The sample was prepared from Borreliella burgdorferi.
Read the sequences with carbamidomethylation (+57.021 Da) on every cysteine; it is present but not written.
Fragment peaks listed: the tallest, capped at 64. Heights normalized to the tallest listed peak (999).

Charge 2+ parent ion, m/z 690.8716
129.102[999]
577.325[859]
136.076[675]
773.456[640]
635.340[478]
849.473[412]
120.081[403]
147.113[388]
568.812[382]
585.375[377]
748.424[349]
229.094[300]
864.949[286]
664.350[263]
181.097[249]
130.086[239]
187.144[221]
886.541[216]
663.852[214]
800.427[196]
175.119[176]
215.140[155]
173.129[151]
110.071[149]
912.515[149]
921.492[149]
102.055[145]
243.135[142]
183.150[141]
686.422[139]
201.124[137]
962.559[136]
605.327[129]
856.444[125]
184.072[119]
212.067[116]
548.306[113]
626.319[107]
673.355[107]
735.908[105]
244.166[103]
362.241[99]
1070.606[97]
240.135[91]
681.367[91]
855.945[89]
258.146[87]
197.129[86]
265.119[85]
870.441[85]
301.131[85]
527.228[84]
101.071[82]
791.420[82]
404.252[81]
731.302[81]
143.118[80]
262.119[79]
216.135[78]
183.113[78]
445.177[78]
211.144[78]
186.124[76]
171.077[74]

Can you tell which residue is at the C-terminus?
Lysine, K.

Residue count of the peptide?
13 residues long.

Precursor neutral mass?
Subtract 1.00728 from the m/z and multiply the result by 2: 1379.729 Da.

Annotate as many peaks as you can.
a1 = 102.055; y1-H2O = 129.102; y1-NH3 = 130.086; y1 = 147.113; y3 = 362.241; y5 = 548.306; y6 = 635.340; y7 = 748.424; y8 = 849.473; y9 = 962.559

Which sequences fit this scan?
[+42.0106]-STSTLTISADSKK (prob. 0.90)